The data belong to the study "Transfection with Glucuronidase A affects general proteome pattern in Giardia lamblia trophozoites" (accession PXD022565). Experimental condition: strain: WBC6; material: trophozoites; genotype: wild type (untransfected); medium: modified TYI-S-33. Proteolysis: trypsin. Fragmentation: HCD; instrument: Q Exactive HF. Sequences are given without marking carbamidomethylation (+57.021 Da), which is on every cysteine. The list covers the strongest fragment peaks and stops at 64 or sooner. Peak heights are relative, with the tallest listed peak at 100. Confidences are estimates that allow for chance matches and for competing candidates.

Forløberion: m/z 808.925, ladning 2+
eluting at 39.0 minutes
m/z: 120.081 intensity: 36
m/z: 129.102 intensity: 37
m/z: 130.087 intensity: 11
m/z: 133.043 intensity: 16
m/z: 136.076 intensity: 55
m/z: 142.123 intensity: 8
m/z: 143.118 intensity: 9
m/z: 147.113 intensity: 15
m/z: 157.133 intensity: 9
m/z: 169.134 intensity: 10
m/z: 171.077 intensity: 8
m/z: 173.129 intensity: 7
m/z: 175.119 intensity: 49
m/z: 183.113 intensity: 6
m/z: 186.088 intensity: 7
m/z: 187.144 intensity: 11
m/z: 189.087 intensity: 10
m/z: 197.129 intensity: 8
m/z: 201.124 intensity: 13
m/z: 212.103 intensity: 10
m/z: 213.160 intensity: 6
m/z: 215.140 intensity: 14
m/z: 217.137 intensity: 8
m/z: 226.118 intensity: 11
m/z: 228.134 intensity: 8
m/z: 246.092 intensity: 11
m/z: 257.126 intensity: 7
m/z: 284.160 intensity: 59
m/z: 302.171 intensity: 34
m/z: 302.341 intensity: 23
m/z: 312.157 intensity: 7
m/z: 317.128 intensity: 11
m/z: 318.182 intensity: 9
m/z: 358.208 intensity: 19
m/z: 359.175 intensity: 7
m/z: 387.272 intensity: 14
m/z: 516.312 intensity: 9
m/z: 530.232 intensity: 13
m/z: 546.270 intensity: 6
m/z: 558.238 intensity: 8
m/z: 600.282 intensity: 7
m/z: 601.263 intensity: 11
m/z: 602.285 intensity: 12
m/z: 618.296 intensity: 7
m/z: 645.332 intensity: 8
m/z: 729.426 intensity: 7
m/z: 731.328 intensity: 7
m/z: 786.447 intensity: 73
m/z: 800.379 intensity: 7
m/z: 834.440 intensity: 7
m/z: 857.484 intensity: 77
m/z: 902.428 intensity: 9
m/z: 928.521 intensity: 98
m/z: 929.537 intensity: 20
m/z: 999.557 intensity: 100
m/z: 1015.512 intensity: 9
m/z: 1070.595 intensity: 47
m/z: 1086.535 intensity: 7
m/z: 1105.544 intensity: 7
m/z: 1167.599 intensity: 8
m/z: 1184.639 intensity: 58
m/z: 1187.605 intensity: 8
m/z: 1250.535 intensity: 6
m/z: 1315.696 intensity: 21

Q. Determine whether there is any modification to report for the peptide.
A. None to report.

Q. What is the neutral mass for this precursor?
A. 1615.835 Da, found by subtracting 1.00728 from the m/z and multiplying the difference by 2.

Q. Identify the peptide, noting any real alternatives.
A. TSLMNAAAAGNVELVR, probability 99%

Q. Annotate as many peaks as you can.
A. 999.557: y10; 928.521: y9; 857.484: y8; 786.447: y7; 284.160: b3-H2O; 1184.639: y12; 175.119: y1; 1070.595: y11; 302.171: b3; 387.272: y3; 201.124: internal-SL; 530.232: b5-NH3; 246.092: internal-MN; 317.128: internal-MNA; 601.263: b6-NH3; 189.087: b2; 516.312: y4; 171.077: b2-H2O; 359.175: internal-LMN; 729.426: y6; 173.129: internal-SL-CO; 618.296: b6; 186.088: internal-NA; 600.282: b6-H2O; 257.126: internal-NAA; 213.160: internal-LV; 183.113: internal-SL-H2O

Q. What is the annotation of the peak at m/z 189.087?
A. The peak at m/z 189.087 is assigned to b2, which represents the first 2 residues (TS), charge 1+.